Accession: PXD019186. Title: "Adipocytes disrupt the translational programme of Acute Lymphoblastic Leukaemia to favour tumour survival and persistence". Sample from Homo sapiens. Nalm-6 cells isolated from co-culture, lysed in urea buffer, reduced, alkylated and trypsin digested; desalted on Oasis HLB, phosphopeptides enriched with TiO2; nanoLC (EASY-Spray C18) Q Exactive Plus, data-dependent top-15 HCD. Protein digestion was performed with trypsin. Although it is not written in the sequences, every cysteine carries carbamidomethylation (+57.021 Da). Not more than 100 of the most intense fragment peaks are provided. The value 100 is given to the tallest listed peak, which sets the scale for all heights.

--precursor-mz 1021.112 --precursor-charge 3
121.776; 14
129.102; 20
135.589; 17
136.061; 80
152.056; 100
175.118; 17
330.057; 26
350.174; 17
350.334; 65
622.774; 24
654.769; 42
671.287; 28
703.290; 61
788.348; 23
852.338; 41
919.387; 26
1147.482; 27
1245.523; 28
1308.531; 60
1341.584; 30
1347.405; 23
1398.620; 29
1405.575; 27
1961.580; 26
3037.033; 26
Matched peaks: 175.118 y1 +R, 852.338 y7, 1308.531 y11, 654.769 y11(2+), 1405.575 y12 +P, 703.290 y12(2+), 788.348 y7-CH4SO, 919.387 y8-CH4SO, 1147.482 y10-CH4SO, 1341.584 y12-CH4SO
Top candidate: GAINMGDAFSPAPAGNQGPPPMMGMNM[+15.9949]NNR
Confidence in the match: 30%
Alternative assignments: GAINMGDAFSPAPAGNQGPPPMMGM[+15.9949]NMNNR (30%)
Precursor neutral mass: 3060.314 Da